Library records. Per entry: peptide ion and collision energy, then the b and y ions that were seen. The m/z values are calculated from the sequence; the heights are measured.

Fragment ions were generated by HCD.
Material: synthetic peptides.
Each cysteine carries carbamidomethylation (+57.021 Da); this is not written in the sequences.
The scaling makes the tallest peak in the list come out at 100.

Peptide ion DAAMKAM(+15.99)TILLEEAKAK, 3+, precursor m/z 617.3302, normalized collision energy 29
x=147.113 abundance=40 ion=y1
x=187.071 abundance=52 ion=b2
x=218.150 abundance=16 ion=y2
x=258.108 abundance=32 ion=b3
x=346.245 abundance=12 ion=y3
x=368.162 abundance=8 ion=b7++
x=389.149 abundance=4 ion=b4
x=394.729 abundance=24 ion=y7++
x=417.282 abundance=16 ion=y4
x=418.686 abundance=16 ion=b8++
x=451.271 abundance=20 ion=y8++
x=475.228 abundance=16 ion=b9++
x=531.770 abundance=12 ion=b10++
x=546.325 abundance=32 ion=y5
x=667.373 abundance=4 ion=y12++
x=675.367 abundance=80 ion=y6
x=731.421 abundance=16 ion=y13++
x=735.316 abundance=8 ion=b7
x=788.451 abundance=100 ion=y7
x=796.941 abundance=20 ion=y14++
x=832.460 abundance=40 ion=y15++
x=836.364 abundance=48 ion=b8
x=901.535 abundance=80 ion=y8
x=949.448 abundance=28 ion=b9
x=1014.619 abundance=4 ion=y9
x=1062.532 abundance=16 ion=b10
x=1115.667 abundance=4 ion=y10

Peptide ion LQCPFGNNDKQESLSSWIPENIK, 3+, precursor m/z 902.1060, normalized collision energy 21
x=147.113 abundance=5 ion=y1
x=242.150 abundance=40 ion=b2
x=260.197 abundance=3 ion=y2
x=374.240 abundance=4 ion=y3
x=402.181 abundance=49 ion=b3
x=600.335 abundance=100 ion=y5
x=646.302 abundance=5 ion=b5
x=651.798 abundance=2 ion=b11++
x=703.323 abundance=2 ion=b6
x=713.419 abundance=33 ion=y6
x=716.320 abundance=13 ion=b12++
x=759.836 abundance=9 ion=b13++
x=765.894 abundance=3 ion=y13++
x=816.378 abundance=29 ion=b14++
x=817.366 abundance=12 ion=b7
x=829.941 abundance=3 ion=y14++
x=859.894 abundance=15 ion=b15++
x=887.455 abundance=6 ion=y15++
x=899.499 abundance=28 ion=y7
x=931.409 abundance=2 ion=b8
x=944.476 abundance=3 ion=y16++
x=986.531 abundance=28 ion=y8
x=996.449 abundance=17 ion=b17++
x=1001.497 abundance=3 ion=y17++
x=1030.008 abundance=9 ion=y18++
x=1046.436 abundance=3 ion=b9
x=1052.991 abundance=33 ion=b18++
x=1073.563 abundance=39 ion=y9
x=1103.542 abundance=4 ion=y19++
x=1152.069 abundance=72 ion=y20++
x=1166.039 abundance=2 ion=b20++
x=1174.531 abundance=2 ion=b10
x=1186.647 abundance=7 ion=y10
x=1232.084 abundance=50 ion=y21++
x=1273.679 abundance=8 ion=y11
x=1279.603 abundance=3 ion=b22++
x=1402.721 abundance=2 ion=y12

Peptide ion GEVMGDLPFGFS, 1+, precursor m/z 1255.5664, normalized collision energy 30
x=187.071 abundance=3 ion=b2
x=253.118 abundance=4 ion=y2
x=286.140 abundance=17 ion=b3
x=310.140 abundance=4 ion=y3
x=417.180 abundance=7 ion=b4
x=457.208 abundance=7 ion=y4
x=474.202 abundance=3 ion=b5
x=554.261 abundance=100 ion=y5
x=589.229 abundance=8 ion=b6
x=667.345 abundance=13 ion=y6
x=702.313 abundance=8 ion=b7
x=799.365 abundance=2 ion=b8
x=946.434 abundance=1 ion=b9
x=1003.455 abundance=2 ion=b10

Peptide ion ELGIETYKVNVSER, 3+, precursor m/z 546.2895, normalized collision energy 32
x=175.119 abundance=11 ion=y1
x=243.134 abundance=11 ion=b2
x=300.155 abundance=11 ion=b3
x=304.162 abundance=3 ion=y2
x=391.194 abundance=22 ion=y3
x=416.238 abundance=25 ion=y7++
x=490.262 abundance=14 ion=y4
x=497.769 abundance=21 ion=y8++
x=548.293 abundance=36 ion=y9++
x=604.305 abundance=100 ion=y5
x=612.815 abundance=75 ion=y10++
x=669.357 abundance=7 ion=y11++
x=697.867 abundance=62 ion=y12++
x=703.373 abundance=63 ion=y6
x=754.409 abundance=4 ion=y13++
x=831.468 abundance=28 ion=y7
x=994.532 abundance=12 ion=y8
x=1095.579 abundance=6 ion=y9
x=1224.622 abundance=3 ion=y10

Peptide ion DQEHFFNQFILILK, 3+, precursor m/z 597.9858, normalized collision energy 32
x=147.113 abundance=29 ion=y1
x=244.093 abundance=19 ion=b2
x=260.197 abundance=73 ion=y2
x=373.281 abundance=33 ion=y3
x=402.669 abundance=4 ion=b6++
x=459.691 abundance=20 ion=b7++
x=486.365 abundance=94 ion=y4
x=510.194 abundance=22 ion=b4
x=523.720 abundance=22 ion=b8++
x=599.449 abundance=100 ion=y5
x=657.263 abundance=46 ion=b5
x=746.517 abundance=73 ion=y6
x=804.331 abundance=39 ion=b6
x=874.576 abundance=11 ion=y7
x=918.374 abundance=37 ion=b7
x=1046.433 abundance=34 ion=b8
x=1193.501 abundance=5 ion=b9

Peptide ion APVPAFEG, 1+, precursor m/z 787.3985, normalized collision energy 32
x=169.097 abundance=58 ion=b2
x=205.082 abundance=5 ion=y2
x=268.166 abundance=10 ion=b3
x=352.150 abundance=28 ion=y3
x=365.218 abundance=6 ion=b4
x=436.255 abundance=6 ion=b5
x=520.240 abundance=100 ion=y5
x=583.324 abundance=5 ion=b6
x=619.309 abundance=4 ion=y6

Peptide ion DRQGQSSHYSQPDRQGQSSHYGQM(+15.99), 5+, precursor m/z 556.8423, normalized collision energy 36
x=166.053 abundance=100 ion=y1
x=229.111 abundance=4 ion=b4++
x=272.135 abundance=9 ion=b2
x=293.141 abundance=7 ion=b5++
x=294.112 abundance=4 ion=y2
x=336.657 abundance=4 ion=b6++
x=382.836 abundance=2 ion=b10+++
x=400.194 abundance=7 ion=b3
x=448.702 abundance=62 ion=b8++
x=457.215 abundance=14 ion=b4
x=470.534 abundance=4 ion=y12+++
x=530.234 abundance=55 ion=b9++
x=548.249 abundance=11 ion=b14+++
x=573.750 abundance=48 ion=b10++
x=585.274 abundance=14 ion=b5
x=590.935 abundance=5 ion=b15+++
x=609.942 abundance=30 ion=b16+++
x=637.779 abundance=29 ion=b11++
x=647.783 abundance=52 ion=y11++
x=652.628 abundance=23 ion=b17+++
x=672.306 abundance=18 ion=b6
x=681.639 abundance=18 ion=b18+++
x=686.305 abundance=5 ion=b12++
x=710.650 abundance=23 ion=b19+++
x=743.819 abundance=5 ion=b13++
x=753.823 abundance=4 ion=y13++
x=756.336 abundance=23 ion=b20+++
x=759.338 abundance=21 ion=b7
x=829.698 abundance=7 ion=b22+++
x=861.368 abundance=2 ion=y15++
x=896.397 abundance=5 ion=b8
x=1065.471 abundance=7 ion=b19++